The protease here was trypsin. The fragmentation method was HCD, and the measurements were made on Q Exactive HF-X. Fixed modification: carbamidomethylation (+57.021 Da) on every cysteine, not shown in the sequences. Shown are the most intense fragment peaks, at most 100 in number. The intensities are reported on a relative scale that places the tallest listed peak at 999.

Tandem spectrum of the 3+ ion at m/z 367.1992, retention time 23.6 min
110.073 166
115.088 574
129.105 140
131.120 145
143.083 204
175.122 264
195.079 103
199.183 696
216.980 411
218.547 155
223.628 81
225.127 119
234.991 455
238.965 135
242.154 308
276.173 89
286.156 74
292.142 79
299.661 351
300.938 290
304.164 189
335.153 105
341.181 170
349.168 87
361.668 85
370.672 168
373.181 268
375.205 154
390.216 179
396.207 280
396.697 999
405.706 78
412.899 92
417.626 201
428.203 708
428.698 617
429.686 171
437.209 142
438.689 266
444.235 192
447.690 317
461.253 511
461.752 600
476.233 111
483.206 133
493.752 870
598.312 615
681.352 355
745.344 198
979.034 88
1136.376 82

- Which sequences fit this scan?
  #1 ILQM[+15.9949]HANTR: almost certain

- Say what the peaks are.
  175.122 [y1]; 276.173 [y2]; 390.216 [y3]; 461.253 [y4]; 598.312 [y5]; 299.661 [y5 2+]; 745.344 [y6]; 373.181 [y6 2+]; 437.209 [y7 2+]; 493.752 [y8 2+]; 681.352 [y6-CH4SO]; 341.181 [y6-CH4SO 2+]; 428.203 [y7-H2O 2+]; 428.698 [y7-NH3 2+]; 461.752 [y8-CH4SO 2+]; 199.183 [a2]; 242.154 [LQ internal]; 110.073 [imm H]

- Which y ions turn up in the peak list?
  y1, y2, y3, y4, y5, y6, y7 and y8.

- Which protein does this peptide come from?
  Elongation factor G (fusA, A0A2R7ZU98, Carnobacterium divergens), residues 355 to 363 (shared; other genes: 1).